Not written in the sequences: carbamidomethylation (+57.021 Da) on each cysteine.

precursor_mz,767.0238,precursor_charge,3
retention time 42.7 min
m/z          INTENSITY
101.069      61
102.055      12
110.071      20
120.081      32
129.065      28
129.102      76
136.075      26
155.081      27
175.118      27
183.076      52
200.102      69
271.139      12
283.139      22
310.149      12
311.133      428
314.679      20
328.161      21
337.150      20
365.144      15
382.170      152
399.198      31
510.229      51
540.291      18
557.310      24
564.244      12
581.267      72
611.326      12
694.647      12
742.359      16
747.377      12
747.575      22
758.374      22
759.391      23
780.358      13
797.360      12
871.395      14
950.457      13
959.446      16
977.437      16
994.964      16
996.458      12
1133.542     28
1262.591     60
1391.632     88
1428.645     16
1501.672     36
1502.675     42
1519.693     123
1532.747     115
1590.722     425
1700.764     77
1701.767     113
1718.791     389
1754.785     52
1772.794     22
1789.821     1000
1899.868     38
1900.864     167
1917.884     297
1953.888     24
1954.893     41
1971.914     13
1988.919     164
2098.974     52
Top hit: (-17.03)-QAQAQAQAQEETCIMAPRER 0.99
Calculated mass: 2298.0481 Da
From protein: Trefoil factor 1 (Tff1, Q08423)
Residues: 22-41
Residues the ladder does not order: Q1-A2, T12-I14, P17-E19
Labelled peaks: 1789.821 = y15; 311.133 = b3; 1590.722 = y13; 1718.791 = y14; 1917.884 = y16; 1900.864 = y16-NH3; 1988.919 = y17; 382.170 = b4; 1519.693 = y12; 1701.767 = y14-NH3; 1391.632 = y11; 1700.764 = y14-H2O; 581.267 = b6; 200.102 = int(AQ); 101.069 = Imm-Q; 1262.591 = y10; 2098.974 = y18-H2O; 183.076 = b2; 510.229 = b5; 1502.675 = y12-NH3; 1899.868 = y16-H2O; 1501.672 = y12-H2O; 399.198 = int(AQAQ); 1133.542 = y9; 175.118 = y1; 155.081 = a2; 557.310 = y4; 759.391 = y6; 283.139 = a3; 1772.794 = y15-NH3; 328.161 = int(QAQ); 314.679 = y5²⁺; 540.291 = y4-NH3; 959.446 = y16²⁺; 994.964 = y17²⁺; 742.359 = y6-NH3; 365.144 = b4-NH3; 780.358 = b8; 102.055 = Imm-E; 564.244 = b6-NH3; 271.139 = int(AQA); 611.326 = y5-NH3

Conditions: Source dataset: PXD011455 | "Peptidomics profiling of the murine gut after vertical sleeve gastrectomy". Sample source (organism): Mus musculus. Sample details: extract: 80% acetonitrile supernatant, HLB solid phase extraction, reduced and alkylated peptides. The analysis was done without digesting the sample with a protease. Instrument used: Q Exactive.